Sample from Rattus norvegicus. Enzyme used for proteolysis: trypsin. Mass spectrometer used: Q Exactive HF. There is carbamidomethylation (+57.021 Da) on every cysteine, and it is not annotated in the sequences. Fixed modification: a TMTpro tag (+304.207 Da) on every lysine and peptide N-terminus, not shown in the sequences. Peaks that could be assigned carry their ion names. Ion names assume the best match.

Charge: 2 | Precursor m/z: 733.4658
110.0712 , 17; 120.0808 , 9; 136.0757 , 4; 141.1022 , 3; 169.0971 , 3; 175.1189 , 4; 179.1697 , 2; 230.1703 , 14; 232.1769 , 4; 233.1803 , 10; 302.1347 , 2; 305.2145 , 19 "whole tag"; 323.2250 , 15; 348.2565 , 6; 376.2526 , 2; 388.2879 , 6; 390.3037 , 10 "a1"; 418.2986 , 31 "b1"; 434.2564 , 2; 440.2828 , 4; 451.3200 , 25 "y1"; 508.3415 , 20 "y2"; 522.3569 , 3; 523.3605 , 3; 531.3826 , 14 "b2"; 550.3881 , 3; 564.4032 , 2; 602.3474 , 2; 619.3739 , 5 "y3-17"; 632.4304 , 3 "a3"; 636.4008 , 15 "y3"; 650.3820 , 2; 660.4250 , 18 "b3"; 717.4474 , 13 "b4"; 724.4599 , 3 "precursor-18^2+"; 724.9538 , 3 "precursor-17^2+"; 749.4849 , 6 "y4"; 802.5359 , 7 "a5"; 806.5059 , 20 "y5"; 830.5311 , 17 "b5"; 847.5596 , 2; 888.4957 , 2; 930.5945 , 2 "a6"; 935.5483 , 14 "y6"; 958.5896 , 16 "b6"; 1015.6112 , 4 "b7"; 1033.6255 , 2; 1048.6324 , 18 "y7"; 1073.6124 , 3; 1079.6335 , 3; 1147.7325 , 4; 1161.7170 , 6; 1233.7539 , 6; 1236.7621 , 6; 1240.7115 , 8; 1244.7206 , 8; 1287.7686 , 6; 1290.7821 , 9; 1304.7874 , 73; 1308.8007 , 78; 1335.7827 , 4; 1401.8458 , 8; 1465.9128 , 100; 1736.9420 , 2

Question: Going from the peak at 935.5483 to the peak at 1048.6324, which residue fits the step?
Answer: For a gap of 113.0841, the match is leucine or isoleucine (L/I), with residue mass 113.0841.

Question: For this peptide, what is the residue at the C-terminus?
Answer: Lysine, symbol K.

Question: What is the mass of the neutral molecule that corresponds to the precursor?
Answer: Using (m/z − 1.00728) × 2, the mass is 1464.917 Da.

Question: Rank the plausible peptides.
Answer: LLEGLQGK [firm]

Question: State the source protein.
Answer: E3 ubiquitin-protein ligase HERC2 (Herc2, A0A0G2JUC9), residues 703 to 710.